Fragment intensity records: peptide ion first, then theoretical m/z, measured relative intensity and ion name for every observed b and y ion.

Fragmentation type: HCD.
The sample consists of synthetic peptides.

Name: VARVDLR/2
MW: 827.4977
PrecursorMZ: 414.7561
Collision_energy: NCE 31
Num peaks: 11
171.113 100 b2
175.119 559 y1
288.203 909 y2
327.214 90 b3
329.703 30 y5++
365.222 70 y6++
403.230 60 y3
426.282 20 b4
502.298 150 y4
541.309 999 b5
654.393 130 b6

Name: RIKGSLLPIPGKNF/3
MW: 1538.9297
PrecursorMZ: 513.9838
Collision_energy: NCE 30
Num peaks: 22
166.086 60 y1
270.192 10 b2
280.129 20 y2
281.653 130 y5++
328.216 50 b6++
384.758 110 b7++
386.721 60 y7++
398.287 20 b3
408.224 30 y3
433.285 290 b8++
443.263 20 y8++
455.309 20 b4
465.246 40 y4
489.827 90 b9++
542.341 30 b5
562.298 999 y5
655.425 120 b6
675.382 50 y6
768.509 290 b7
772.435 220 y7
865.562 30 b8
978.646 40 b9

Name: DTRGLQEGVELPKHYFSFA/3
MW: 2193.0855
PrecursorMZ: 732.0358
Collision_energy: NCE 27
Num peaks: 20
237.123 887 y2
324.155 333 y3
429.209 555 b8++
478.743 666 b9++
498.751 444 y8++
543.265 887 b10++
555.293 333 y9++
599.807 222 b11++
671.347 333 b6
780.910 444 b14++
800.390 444 b7
857.411 887 b8
862.442 666 b15++
935.976 666 b16++
956.480 555 b9
979.492 777 b17++
996.494 999 y8
1085.522 777 b10
1109.578 222 y9
1198.606 333 b11

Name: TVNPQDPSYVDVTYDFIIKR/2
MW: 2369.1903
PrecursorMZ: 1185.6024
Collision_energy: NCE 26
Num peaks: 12
175.119 50 y1
315.166 50 b3
655.305 400 b6
676.450 100 y5
858.454 200 y14++
1028.523 999 y17++
1055.588 50 y8
1085.544 500 y18++
1154.657 100 y9
1269.684 100 y10
1368.752 50 y11
1715.900 200 y14

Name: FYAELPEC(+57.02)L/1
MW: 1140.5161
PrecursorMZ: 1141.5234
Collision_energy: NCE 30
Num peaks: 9
132.102 20 y1
292.133 639 y2
311.139 200 b2
382.176 210 b3
421.175 40 y3
511.219 150 b4
518.228 999 y4
624.303 20 b5
631.312 140 y5

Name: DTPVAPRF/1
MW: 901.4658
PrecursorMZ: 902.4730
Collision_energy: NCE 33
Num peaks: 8
314.135 30 b3
413.203 80 b4
419.240 120 y3
484.240 50 b5
490.277 50 y4
686.398 120 y6
737.394 40 b7
787.446 999 y7

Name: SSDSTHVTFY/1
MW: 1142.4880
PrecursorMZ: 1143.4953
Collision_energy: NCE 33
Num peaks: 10
175.071 20 b2
290.098 30 b3
329.150 20 y2
377.130 20 b4
478.178 20 b5
615.237 999 b6
666.325 140 y5
714.305 699 b7
815.353 290 b8
962.421 110 b9

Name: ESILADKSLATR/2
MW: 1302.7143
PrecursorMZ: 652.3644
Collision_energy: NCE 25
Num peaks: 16
175.119 180 y1
217.082 130 b2
330.166 450 b3
431.243 50 y8++
443.250 100 b4
487.785 420 y9++
514.287 70 b5
544.327 320 y10++
547.320 310 y5
587.843 270 y11++
629.314 90 b6
675.415 300 y6
757.409 60 b7
790.442 579 y7
861.479 999 y8
974.563 529 y9

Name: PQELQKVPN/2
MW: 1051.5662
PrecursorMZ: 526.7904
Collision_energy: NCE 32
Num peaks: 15
133.061 120 y1
226.119 200 b2
230.114 999 y2
329.182 40 y3
355.161 150 b3
412.237 40 b7++
457.277 30 y4
460.764 30 b8++
468.245 110 b4
585.336 30 y5
596.304 140 b5
698.420 30 y6
724.399 140 b6
823.467 230 b7
827.462 40 y7

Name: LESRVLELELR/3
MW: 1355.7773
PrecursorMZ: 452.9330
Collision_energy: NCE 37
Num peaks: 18
175.119 529 y1
243.134 200 b2
243.637 30 b4++
288.203 999 y2
417.246 210 y3
486.267 160 b4
514.317 40 y8++
530.330 370 y4
557.833 959 y9++
585.336 330 b5
622.354 759 y10++
659.372 310 y5
698.420 110 b6
772.456 280 y6
827.462 400 b7
871.525 210 y7
940.546 30 b8
1069.589 20 b9

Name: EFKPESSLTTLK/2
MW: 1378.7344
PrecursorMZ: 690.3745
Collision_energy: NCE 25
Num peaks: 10
147.113 54 y1
277.118 27 b2
405.213 54 b3
488.271 27 y9++
552.319 243 y10++
625.853 135 y11++
749.440 27 y7
878.483 81 y8
975.536 999 y9
1103.631 27 y10

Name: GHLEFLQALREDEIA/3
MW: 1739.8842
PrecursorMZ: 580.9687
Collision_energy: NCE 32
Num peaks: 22
195.088 709 b2
203.139 120 y2
308.172 410 b3
349.187 30 b6++
413.216 30 b7++
437.214 260 b4
505.277 10 b9++
583.327 90 b10++
584.283 320 b5
647.849 60 b11++
697.367 240 b6
705.362 470 b12++
732.352 30 y6
769.884 999 b13++
825.425 100 b7
826.426 100 b14++
845.436 40 y7
896.462 60 b8
916.473 80 y8
1009.547 50 b9
1044.532 20 y9
1538.760 30 b13